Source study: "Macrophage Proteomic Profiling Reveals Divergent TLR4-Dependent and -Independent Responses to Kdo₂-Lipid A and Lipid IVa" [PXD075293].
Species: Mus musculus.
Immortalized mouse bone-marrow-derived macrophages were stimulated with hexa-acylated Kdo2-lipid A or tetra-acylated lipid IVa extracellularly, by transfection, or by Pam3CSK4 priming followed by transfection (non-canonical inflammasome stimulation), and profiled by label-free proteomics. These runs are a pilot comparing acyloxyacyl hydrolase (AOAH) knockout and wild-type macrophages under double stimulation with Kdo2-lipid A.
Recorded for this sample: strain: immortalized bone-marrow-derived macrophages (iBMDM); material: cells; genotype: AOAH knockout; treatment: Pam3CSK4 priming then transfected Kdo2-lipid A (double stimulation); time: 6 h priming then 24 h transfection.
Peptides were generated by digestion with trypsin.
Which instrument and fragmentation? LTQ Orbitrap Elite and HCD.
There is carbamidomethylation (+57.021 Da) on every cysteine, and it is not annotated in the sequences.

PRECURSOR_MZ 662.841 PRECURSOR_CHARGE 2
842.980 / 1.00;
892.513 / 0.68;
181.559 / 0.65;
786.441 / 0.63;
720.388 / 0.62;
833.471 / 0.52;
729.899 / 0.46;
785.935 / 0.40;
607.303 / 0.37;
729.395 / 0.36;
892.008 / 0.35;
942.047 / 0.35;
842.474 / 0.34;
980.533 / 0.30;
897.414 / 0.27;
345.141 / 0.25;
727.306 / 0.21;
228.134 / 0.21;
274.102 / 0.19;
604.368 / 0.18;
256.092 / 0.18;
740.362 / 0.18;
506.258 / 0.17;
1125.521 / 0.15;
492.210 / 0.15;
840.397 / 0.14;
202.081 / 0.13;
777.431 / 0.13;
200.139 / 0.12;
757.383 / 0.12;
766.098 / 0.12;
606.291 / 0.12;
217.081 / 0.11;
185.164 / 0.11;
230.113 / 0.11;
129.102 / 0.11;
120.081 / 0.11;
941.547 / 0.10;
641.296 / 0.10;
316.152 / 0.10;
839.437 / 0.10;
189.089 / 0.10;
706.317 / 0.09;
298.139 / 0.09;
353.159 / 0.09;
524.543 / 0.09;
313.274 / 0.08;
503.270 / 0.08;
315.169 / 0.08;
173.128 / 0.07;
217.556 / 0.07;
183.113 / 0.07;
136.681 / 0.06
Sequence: DTGAFLITTTER
Certainty: 0.99
Modifications: none; Matched intensity: 26%; Backbone bonds with an ion: 7 of 11; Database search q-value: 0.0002; Protein: Docking protein 3 (Dok3, Q9QZK7); Residues: 91-102; Species: Mus musculus; Measured neutral mass: 1323.667 Da; Residues the ladder does not order: D1-T2, T9-R12
Fragment ions:
immonium F: 120.081
a2: 189.089
b2: 217.081
internal TGA: 230.113
b3-H2O: 256.092
b3: 274.102
b4: 345.141
b5: 492.210
y4: 506.258
y5: 607.303
y6: 720.388
y7: 833.471
y8: 980.533